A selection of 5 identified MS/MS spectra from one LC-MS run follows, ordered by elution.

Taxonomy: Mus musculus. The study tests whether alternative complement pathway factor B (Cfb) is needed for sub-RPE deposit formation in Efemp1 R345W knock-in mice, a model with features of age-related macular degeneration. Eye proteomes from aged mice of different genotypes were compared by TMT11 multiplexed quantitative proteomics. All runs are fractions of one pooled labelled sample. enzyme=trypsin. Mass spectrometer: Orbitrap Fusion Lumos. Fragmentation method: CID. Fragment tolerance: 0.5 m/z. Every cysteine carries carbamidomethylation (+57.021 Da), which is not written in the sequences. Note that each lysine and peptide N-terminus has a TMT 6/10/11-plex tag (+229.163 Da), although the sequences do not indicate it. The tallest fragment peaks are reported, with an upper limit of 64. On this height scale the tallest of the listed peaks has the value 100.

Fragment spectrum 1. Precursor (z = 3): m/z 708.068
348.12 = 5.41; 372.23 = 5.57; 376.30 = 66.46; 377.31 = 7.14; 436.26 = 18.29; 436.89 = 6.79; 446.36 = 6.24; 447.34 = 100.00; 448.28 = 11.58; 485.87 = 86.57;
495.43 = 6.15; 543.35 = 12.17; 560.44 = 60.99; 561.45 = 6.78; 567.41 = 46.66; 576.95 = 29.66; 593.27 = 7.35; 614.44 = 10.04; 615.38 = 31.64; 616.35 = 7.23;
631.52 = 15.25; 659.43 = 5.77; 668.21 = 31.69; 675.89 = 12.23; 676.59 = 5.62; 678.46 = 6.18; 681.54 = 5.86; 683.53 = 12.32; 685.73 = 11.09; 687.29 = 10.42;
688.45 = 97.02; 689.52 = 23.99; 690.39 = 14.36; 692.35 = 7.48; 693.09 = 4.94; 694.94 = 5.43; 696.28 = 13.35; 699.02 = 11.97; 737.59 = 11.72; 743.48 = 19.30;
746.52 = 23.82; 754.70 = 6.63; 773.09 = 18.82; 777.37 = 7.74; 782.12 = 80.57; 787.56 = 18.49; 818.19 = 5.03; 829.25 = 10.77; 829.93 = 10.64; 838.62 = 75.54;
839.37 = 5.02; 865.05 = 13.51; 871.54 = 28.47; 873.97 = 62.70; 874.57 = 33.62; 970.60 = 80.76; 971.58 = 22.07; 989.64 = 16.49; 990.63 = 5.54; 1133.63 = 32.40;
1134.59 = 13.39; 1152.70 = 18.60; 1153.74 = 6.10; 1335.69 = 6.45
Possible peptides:
1. GQTVQQVYN[+0.9840]SVGALAK | 99%
Bond coverage: 12 of 15; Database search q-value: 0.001
Peak annotations:
348.12 = 5.41 unknown; 372.23 = 5.57 b5++; 376.30 = 66.46 y1; 377.31 = 7.14 y1 M+1; 436.26 = 18.29 b6++; 436.89 = 6.79 unknown; 446.36 = 6.24 unknown; 447.34 = 100.00 y2; 448.28 = 11.58 y2 M+1; 485.87 = 86.57 b7++;
495.43 = 6.15 y8++; 543.35 = 12.17 y3-NH3; 560.44 = 60.99 y3; 561.45 = 6.78 y3 M+1; 567.41 = 46.66 b8++; 576.95 = 29.66 y9++; 593.27 = 7.35 unknown; 614.44 = 10.04 y4-NH3; 615.38 = 31.64 b4; 616.35 = 7.23 b4 M+1;
631.52 = 15.25 y4; 659.43 = 5.77 b10-H2O++; 668.21 = 31.69 b10++; 675.89 = 12.23 unknown; 676.59 = 5.62 unknown; 678.46 = 6.18 unknown; 681.54 = 5.86 y11-H2O++; 683.53 = 12.32 unknown; 685.73 = 11.09 unknown; 687.29 = 10.42 unknown;
688.45 = 97.02 y5; 689.52 = 23.99 y5 M+1; 690.39 = 14.36 unknown; 692.35 = 7.48 unknown; 693.09 = 4.94 unknown; 694.94 = 5.43 unknown; 696.28 = 13.35 unknown; 699.02 = 11.97 unknown; 737.59 = 11.72 b12-H2O++; 743.48 = 19.30 b5;
746.52 = 23.82 b12++; 754.70 = 6.63 y12++; 773.09 = 18.82 b13-H2O++; 777.37 = 7.74 unknown; 782.12 = 80.57 b13++; 787.56 = 18.49 y6; 818.19 = 5.03 unknown; 829.25 = 10.77 unknown; 829.93 = 10.64 b14-H2O++ or b14-NH3++; 838.62 = 75.54 b14++;
839.37 = 5.02 unknown; 865.05 = 13.51 b15-H2O++; 871.54 = 28.47 b6; 873.97 = 62.70 b15++; 874.57 = 33.62 y7; 970.60 = 80.76 b7; 971.58 = 22.07 b7 M+1; 989.64 = 16.49 y8; 990.63 = 5.54 y8 M+1; 1133.63 = 32.40 b8;
1134.59 = 13.39 b8 M+1; 1152.70 = 18.60 y9; 1153.74 = 6.10 y9 M+1; 1335.69 = 6.45 b10

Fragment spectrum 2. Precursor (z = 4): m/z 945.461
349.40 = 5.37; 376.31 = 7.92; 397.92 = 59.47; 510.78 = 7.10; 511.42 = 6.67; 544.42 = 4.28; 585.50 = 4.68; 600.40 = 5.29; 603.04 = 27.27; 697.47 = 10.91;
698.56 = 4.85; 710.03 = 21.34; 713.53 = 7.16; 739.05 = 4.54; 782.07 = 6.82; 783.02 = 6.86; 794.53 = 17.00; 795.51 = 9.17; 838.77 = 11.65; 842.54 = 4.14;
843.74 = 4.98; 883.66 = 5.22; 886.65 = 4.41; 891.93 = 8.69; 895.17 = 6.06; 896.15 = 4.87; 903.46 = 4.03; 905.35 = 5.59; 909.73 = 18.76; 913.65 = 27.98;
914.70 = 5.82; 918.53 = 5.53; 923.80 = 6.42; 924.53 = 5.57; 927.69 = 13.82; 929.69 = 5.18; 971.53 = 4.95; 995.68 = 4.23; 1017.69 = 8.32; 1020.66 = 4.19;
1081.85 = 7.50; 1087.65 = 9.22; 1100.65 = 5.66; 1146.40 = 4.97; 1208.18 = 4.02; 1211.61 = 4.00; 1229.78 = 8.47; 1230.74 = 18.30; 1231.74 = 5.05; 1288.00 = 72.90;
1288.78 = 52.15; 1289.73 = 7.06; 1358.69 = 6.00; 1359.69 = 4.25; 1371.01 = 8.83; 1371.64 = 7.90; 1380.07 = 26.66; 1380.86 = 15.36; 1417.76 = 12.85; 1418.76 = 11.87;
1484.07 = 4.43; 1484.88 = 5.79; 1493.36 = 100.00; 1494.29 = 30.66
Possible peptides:
1. ELLQEEEEEEEEEDILSRDPSPEPPSHK picked at isotope +1 | 99%
Bond coverage: 18 of 27; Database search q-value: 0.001
Peak annotations:
349.40 = 5.37 y4++; 376.31 = 7.92 y1; 397.92 = 59.47 y5++; 510.78 = 7.10 unknown; 511.42 = 6.67 unknown; 544.42 = 4.28 unknown; 585.50 = 4.68 b3; 600.40 = 5.29 y3; 603.04 = 27.27 y9++; 697.47 = 10.91 y4;
698.56 = 4.85 y4 M+1; 710.03 = 21.34 unknown; 713.53 = 7.16 b4; 739.05 = 4.54 unknown; 782.07 = 6.82 y12++; 783.02 = 6.86 unknown; 794.53 = 17.00 y5; 795.51 = 9.17 y5 M+1; 838.77 = 11.65 y13++; 842.54 = 4.14 b5;
843.74 = 4.98 unknown; 883.66 = 5.22 unknown; 886.65 = 4.41 unknown; 891.93 = 8.69 unknown; 895.17 = 6.06 y14++; 896.15 = 4.87 unknown; 903.46 = 4.03 unknown; 905.35 = 5.59 unknown; 909.73 = 18.76 unknown; 913.65 = 27.98 unknown;
914.70 = 5.82 unknown; 918.53 = 5.53 unknown; 923.80 = 6.42 unknown; 924.53 = 5.57 unknown; 927.69 = 13.82 unknown; 929.69 = 5.18 unknown; 971.53 = 4.95 b6; 995.68 = 4.23 b14++; 1017.69 = 8.32 unknown; 1020.66 = 4.19 y7;
1081.85 = 7.50 y17++; 1087.65 = 9.22 unknown; 1100.65 = 5.66 b7; 1146.40 = 4.97 y18++; 1208.18 = 4.02 unknown; 1211.61 = 4.00 b8-H2O; 1229.78 = 8.47 b8; 1230.74 = 18.30 unknown; 1231.74 = 5.05 unknown; 1288.00 = 72.90 b19++;
1288.78 = 52.15 unknown; 1289.73 = 7.06 unknown; 1358.69 = 6.00 b9; 1359.69 = 4.25 b9 M+1; 1371.01 = 8.83 unknown; 1371.64 = 7.90 unknown; 1380.07 = 26.66 b21++; 1380.86 = 15.36 unknown; 1417.76 = 12.85 unknown; 1418.76 = 11.87 unknown;
1484.07 = 4.43 unknown; 1484.88 = 5.79 unknown; 1493.36 = 100.00 unknown; 1494.29 = 30.66 unknown

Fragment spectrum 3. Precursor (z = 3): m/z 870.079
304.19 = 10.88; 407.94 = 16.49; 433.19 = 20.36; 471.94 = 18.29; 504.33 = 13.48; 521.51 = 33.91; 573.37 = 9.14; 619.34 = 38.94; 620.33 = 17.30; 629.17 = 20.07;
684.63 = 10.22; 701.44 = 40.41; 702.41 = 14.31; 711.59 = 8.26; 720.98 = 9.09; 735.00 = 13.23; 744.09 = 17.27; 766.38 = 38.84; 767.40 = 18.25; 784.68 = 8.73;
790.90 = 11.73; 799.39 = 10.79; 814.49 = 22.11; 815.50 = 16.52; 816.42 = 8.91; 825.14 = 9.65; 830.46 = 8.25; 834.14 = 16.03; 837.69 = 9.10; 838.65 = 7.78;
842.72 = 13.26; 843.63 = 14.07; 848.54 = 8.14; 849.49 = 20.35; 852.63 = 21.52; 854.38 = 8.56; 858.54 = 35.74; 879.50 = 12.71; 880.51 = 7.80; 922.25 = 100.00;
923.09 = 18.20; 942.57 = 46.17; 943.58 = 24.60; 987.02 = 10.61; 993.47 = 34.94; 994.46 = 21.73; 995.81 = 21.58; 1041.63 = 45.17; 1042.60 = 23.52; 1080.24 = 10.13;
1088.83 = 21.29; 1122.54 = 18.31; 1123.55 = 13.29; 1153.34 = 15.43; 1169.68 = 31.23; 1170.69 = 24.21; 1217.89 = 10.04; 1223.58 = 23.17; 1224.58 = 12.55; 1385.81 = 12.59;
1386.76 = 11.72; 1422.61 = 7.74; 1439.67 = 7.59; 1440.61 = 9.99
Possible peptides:
1. N[+0.9840]DLQLQVQSETENLM[+15.9949]DAEER | 95%
Bond coverage: 16 of 19; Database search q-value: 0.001
Peak annotations:
304.19 = 10.88 y2; 407.94 = 16.49 unknown; 433.19 = 20.36 y3; 471.94 = 18.29 unknown; 504.33 = 13.48 y4; 521.51 = 33.91 b7++; 573.37 = 9.14 b3; 619.34 = 38.94 y5; 620.33 = 17.30 y5 M+1; 629.17 = 20.07 unknown;
684.63 = 10.22 b10-H2O++; 701.44 = 40.41 b4; 702.41 = 14.31 b4 M+1; 711.59 = 8.26 unknown; 720.98 = 9.09 unknown; 735.00 = 13.23 b11-H2O++; 744.09 = 17.27 b11++; 766.38 = 38.84 y6; 767.40 = 18.25 y6 M+1; 784.68 = 8.73 y13++;
790.90 = 11.73 unknown; 799.39 = 10.79 unknown; 814.49 = 22.11 b5; 815.50 = 16.52 unknown; 816.42 = 8.91 unknown; 825.14 = 9.65 unknown; 830.46 = 8.25 unknown; 834.14 = 16.03 y14++; 837.69 = 9.10 unknown; 838.65 = 7.78 unknown;
842.72 = 13.26 unknown; 843.63 = 14.07 unknown; 848.54 = 8.14 unknown; 849.49 = 20.35 unknown; 852.63 = 21.52 unknown; 854.38 = 8.56 unknown; 858.54 = 35.74 unknown; 879.50 = 12.71 y7; 880.51 = 7.80 y7 M+1; 922.25 = 100.00 b14++;
923.09 = 18.20 unknown; 942.57 = 46.17 b6; 943.58 = 24.60 b6 M+1; 987.02 = 10.61 unknown; 993.47 = 34.94 y8; 994.46 = 21.73 y8 M+1; 995.81 = 21.58 b15++; 1041.63 = 45.17 b7; 1042.60 = 23.52 b7 M+1; 1080.24 = 10.13 unknown;
1088.83 = 21.29 b17++; 1122.54 = 18.31 y9; 1123.55 = 13.29 y9 M+1; 1153.34 = 15.43 b18++; 1169.68 = 31.23 b8; 1170.69 = 24.21 b8 M+1; 1217.89 = 10.04 b19++; 1223.58 = 23.17 y10; 1224.58 = 12.55 y10 M+1; 1385.81 = 12.59 b10;
1386.76 = 11.72 b10 M+1; 1422.61 = 7.74 y12-NH3; 1439.67 = 7.59 y12; 1440.61 = 9.99 unknown

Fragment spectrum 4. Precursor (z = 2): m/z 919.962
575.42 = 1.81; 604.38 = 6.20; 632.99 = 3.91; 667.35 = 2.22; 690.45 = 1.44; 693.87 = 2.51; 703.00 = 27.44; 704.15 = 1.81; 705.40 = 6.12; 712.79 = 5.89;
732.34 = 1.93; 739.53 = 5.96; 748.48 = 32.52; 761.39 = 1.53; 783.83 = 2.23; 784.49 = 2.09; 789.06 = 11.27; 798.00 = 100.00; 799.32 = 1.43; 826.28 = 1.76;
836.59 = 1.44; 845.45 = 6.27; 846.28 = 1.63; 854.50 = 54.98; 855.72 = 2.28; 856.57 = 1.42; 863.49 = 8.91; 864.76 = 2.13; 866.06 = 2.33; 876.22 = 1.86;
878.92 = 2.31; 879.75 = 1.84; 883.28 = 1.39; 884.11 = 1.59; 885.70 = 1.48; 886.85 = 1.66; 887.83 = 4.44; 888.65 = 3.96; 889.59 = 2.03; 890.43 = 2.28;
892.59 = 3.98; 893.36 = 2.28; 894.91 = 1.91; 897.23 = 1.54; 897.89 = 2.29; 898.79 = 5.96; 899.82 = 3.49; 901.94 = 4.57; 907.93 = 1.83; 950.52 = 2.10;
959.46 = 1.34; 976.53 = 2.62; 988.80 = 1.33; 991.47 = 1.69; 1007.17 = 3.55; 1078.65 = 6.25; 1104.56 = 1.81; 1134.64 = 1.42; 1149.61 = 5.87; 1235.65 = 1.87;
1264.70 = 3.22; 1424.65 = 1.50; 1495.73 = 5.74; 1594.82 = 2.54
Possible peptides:
1. NM[+15.9949]ITGTSQADCAVLI | 90%
Bond coverage: 9 of 14; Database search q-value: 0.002; Termini: one end was not made by the enzyme
Peak annotations:
575.42 = 1.81 unknown; 604.38 = 6.20 b3; 632.99 = 3.91 unknown; 667.35 = 2.22 unknown; 690.45 = 1.44 unknown; 693.87 = 2.51 unknown; 703.00 = 27.44 unknown; 704.15 = 1.81 unknown; 705.40 = 6.12 b4; 712.79 = 5.89 unknown;
732.34 = 1.93 unknown; 739.53 = 5.96 unknown; 748.48 = 32.52 unknown; 761.39 = 1.53 unknown; 783.83 = 2.23 unknown; 784.49 = 2.09 unknown; 789.06 = 11.27 unknown; 798.00 = 100.00 unknown; 799.32 = 1.43 unknown; 826.28 = 1.76 unknown;
836.59 = 1.44 unknown; 845.45 = 6.27 b6-H2O; 846.28 = 1.63 b6-H2O M+1; 854.50 = 54.98 unknown; 855.72 = 2.28 unknown; 856.57 = 1.42 unknown; 863.49 = 8.91 b6; 864.76 = 2.13 unknown; 866.06 = 2.33 unknown; 876.22 = 1.86 unknown;
878.92 = 2.31 unknown; 879.75 = 1.84 unknown; 883.28 = 1.39 unknown; 884.11 = 1.59 unknown; 885.70 = 1.48 unknown; 886.85 = 1.66 unknown; 887.83 = 4.44 unknown; 888.65 = 3.96 unknown; 889.59 = 2.03 unknown; 890.43 = 2.28 unknown;
892.59 = 3.98 unknown; 893.36 = 2.28 unknown; 894.91 = 1.91 unknown; 897.23 = 1.54 unknown; 897.89 = 2.29 unknown; 898.79 = 5.96 unknown; 899.82 = 3.49 unknown; 901.94 = 4.57 unknown; 907.93 = 1.83 unknown; 950.52 = 2.10 b7;
959.46 = 1.34 unknown; 976.53 = 2.62 y9; 988.80 = 1.33 unknown; 991.47 = 1.69 unknown; 1007.17 = 3.55 unknown; 1078.65 = 6.25 b8; 1104.56 = 1.81 unknown; 1134.64 = 1.42 unknown; 1149.61 = 5.87 b9; 1235.65 = 1.87 unknown;
1264.70 = 3.22 b10; 1424.65 = 1.50 b11; 1495.73 = 5.74 unknown; 1594.82 = 2.54 b13

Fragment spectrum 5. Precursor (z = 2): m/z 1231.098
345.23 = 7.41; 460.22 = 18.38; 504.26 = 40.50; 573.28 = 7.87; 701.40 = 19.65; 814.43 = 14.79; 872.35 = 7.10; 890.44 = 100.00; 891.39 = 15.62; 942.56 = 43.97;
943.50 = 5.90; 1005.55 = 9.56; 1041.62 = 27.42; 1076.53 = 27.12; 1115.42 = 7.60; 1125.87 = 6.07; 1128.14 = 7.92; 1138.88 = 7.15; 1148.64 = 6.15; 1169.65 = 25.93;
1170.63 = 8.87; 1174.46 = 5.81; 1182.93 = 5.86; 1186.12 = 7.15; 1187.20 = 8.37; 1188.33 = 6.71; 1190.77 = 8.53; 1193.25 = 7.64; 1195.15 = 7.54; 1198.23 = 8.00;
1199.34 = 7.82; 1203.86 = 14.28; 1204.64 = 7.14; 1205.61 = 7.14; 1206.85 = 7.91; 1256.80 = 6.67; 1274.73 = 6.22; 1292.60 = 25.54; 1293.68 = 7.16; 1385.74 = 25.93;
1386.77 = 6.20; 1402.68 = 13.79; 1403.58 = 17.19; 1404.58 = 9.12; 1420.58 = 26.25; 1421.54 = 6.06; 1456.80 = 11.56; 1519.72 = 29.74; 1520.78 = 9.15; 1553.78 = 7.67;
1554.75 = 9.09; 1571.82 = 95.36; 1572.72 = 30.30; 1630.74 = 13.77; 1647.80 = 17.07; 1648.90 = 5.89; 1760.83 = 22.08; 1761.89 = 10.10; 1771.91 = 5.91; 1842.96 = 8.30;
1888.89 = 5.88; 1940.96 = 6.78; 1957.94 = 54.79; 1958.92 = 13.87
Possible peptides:
1. N[+0.9840]DLQLQVQSEADSLADAEER | 98%
Bond coverage: 15 of 19; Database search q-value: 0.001
Peak annotations:
345.23 = 7.41 b1; 460.22 = 18.38 b2; 504.26 = 40.50 y4; 573.28 = 7.87 b3; 701.40 = 19.65 b4; 814.43 = 14.79 b5; 872.35 = 7.10 unknown; 890.44 = 100.00 y8; 891.39 = 15.62 y8 M+1; 942.56 = 43.97 b6;
943.50 = 5.90 b6 M+1; 1005.55 = 9.56 y9; 1041.62 = 27.42 b7; 1076.53 = 27.12 y10; 1115.42 = 7.60 unknown; 1125.87 = 6.07 unknown; 1128.14 = 7.92 unknown; 1138.88 = 7.15 unknown; 1148.64 = 6.15 unknown; 1169.65 = 25.93 b8;
1170.63 = 8.87 b8 M+1; 1174.46 = 5.81 unknown; 1182.93 = 5.86 unknown; 1186.12 = 7.15 unknown; 1187.20 = 8.37 unknown; 1188.33 = 6.71 unknown; 1190.77 = 8.53 unknown; 1193.25 = 7.64 unknown; 1195.15 = 7.54 unknown; 1198.23 = 8.00 unknown;
1199.34 = 7.82 unknown; 1203.86 = 14.28 unknown; 1204.64 = 7.14 unknown; 1205.61 = 7.14 y11; 1206.85 = 7.91 unknown; 1256.80 = 6.67 b9; 1274.73 = 6.22 unknown; 1292.60 = 25.54 y12; 1293.68 = 7.16 y12 M+1; 1385.74 = 25.93 b10;
1386.77 = 6.20 b10 M+1; 1402.68 = 13.79 y13-H2O; 1403.58 = 17.19 y13-NH3; 1404.58 = 9.12 y13-NH3 M+1; 1420.58 = 26.25 y13; 1421.54 = 6.06 y13 M+1; 1456.80 = 11.56 b11; 1519.72 = 29.74 y14; 1520.78 = 9.15 y14 M+1; 1553.78 = 7.67 b12-H2O;
1554.75 = 9.09 b12-NH3; 1571.82 = 95.36 b12; 1572.72 = 30.30 b12 M+1; 1630.74 = 13.77 y15-NH3; 1647.80 = 17.07 y15; 1648.90 = 5.89 y15 M+1; 1760.83 = 22.08 y16; 1761.89 = 10.10 y16 M+1; 1771.91 = 5.91 b14; 1842.96 = 8.30 b15;
1888.89 = 5.88 y17; 1940.96 = 6.78 b16-NH3; 1957.94 = 54.79 b16; 1958.92 = 13.87 b16 M+1